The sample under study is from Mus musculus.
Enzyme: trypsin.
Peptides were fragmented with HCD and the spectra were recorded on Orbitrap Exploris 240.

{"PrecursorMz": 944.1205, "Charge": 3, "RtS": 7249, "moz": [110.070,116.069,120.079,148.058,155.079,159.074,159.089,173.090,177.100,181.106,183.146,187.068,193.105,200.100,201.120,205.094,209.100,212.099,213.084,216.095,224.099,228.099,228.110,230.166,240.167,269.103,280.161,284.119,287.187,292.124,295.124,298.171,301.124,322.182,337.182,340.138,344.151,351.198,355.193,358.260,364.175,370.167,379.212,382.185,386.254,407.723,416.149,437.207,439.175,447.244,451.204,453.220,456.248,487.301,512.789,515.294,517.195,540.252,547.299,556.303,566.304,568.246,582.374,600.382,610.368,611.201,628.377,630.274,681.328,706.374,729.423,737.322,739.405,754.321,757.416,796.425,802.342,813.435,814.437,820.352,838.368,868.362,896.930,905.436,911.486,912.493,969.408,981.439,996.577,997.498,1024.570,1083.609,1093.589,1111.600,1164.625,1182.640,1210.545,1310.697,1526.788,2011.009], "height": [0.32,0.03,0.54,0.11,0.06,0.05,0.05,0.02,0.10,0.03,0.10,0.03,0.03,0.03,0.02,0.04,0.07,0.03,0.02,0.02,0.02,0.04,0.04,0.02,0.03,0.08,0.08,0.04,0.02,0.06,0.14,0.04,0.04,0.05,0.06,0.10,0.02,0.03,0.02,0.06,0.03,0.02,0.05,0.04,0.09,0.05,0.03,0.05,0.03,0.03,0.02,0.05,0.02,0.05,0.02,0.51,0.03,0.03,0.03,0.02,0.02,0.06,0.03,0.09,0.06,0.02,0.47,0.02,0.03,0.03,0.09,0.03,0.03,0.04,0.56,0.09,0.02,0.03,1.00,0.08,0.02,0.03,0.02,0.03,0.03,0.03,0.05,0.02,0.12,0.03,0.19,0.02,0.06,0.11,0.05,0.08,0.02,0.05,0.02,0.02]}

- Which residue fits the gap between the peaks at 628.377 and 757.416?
  The gap comes to 129.039. The residue that fits is glutamate (E), residue mass 129.043.

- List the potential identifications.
    [TMT6plex]-GVEIEGPLSAQTNWDIAHMISGFE, 0.99

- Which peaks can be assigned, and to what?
  148.058,y1
295.124,y2
439.175,y4
820.352,y7
287.187,b1
386.254,b2
515.294,b3
628.377,b4
757.416,b5
814.437,b6
911.486,b7
1024.570,b8
1111.600,b9
1182.640,b10
1310.697,b11
2011.009,b17
802.342,y7-H2O
610.368,b4-H2O
739.405,b5-H2O
796.425,b6-H2O
1093.589,b9-H2O
1164.625,b10-H2O
358.260,a2
487.301,a3
600.382,a4
729.423,a5
996.577,a8
1083.609,a9
155.079,internal-GP
159.074,internal-SA
177.100,internal-GF-CO
181.106,internal-AH-CO
187.068,internal-EG
200.100,internal-AQ
201.120,internal-LS
205.094,internal-GF
209.100,internal-AH
216.095,internal-TN
269.103,internal-HM
280.161,internal-PLS-H2O
284.119,internal-EGP
292.124,internal-SGF
298.171,internal-PLS
301.124,internal-NW
322.182,internal-IAH
340.138,internal-AHM
344.151,internal-QTN
355.193,internal-GPLS
382.185,internal-HMI
416.149,internal-NWD
437.207,internal-DIAH
453.220,internal-IAHM
517.195,internal-TNWD
110.070,imm H
120.079,imm F
159.089,imm W
230.166,tag ion
912.493,b7 M+1